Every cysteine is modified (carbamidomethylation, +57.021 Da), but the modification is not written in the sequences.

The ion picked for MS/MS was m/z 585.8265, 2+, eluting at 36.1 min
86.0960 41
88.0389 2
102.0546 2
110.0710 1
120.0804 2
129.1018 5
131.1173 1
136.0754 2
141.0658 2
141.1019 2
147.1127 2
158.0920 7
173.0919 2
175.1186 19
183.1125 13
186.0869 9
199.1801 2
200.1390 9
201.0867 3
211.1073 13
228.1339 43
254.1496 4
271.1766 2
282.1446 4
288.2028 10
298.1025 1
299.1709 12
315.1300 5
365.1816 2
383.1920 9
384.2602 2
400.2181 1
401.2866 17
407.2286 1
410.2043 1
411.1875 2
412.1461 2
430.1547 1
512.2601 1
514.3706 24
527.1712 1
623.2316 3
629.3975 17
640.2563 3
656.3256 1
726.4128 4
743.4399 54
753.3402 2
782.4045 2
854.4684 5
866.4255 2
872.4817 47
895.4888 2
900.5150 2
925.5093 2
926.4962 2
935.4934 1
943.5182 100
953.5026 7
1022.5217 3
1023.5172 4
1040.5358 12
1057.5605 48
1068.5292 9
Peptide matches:
1. INAENDILIR	0.99
Modified residues: none | Precursor error: -1.7 ppm | Matched intensity: 86% | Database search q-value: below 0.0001 | Residues whose order the peaks leave open: none
Assignments:
ion	m/z
imm. L/I	86.0960
imm. D	88.0389
imm. E	102.0546
y1-NH3	158.0920
internal AE-CO	173.0919
y1	175.1186
internal NA	186.0869
a2	200.1390
internal AE	201.0867
b2-NH3	211.1073
b2	228.1339
a3	271.1766
b3-NH3	282.1446
y2	288.2028
b3	299.1709
internal NAE	315.1300
y3-NH3	384.2602
y3	401.2866
b4-H2O	410.2043
b4-NH3	411.1875
internal AEND	430.1547
y4	514.3706
y5	629.3975
b6-NH3	640.2563
y6-NH3	726.4128
y6	743.4399
b7-NH3	753.3402
y7-H2O	854.4684
b8-NH3	866.4255
y7	872.4817
y8-H2O	925.5093
y8-NH3	926.4962
y8	943.5182
y9-NH3	1040.5358
y9	1057.5605

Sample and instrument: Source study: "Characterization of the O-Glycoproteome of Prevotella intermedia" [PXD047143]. The sample comes from Prevotella intermedia ATCC 25611 = DSM 20706. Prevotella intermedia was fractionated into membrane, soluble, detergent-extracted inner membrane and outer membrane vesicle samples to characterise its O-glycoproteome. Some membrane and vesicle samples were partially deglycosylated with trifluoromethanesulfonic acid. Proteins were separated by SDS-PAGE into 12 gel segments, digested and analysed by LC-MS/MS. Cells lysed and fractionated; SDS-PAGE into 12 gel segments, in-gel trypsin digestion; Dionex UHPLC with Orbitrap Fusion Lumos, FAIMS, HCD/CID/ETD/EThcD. The sample: strain: ATCC 25611. Proteins were digested with trypsin. The peptides were measured on Orbitrap Fusion Lumos.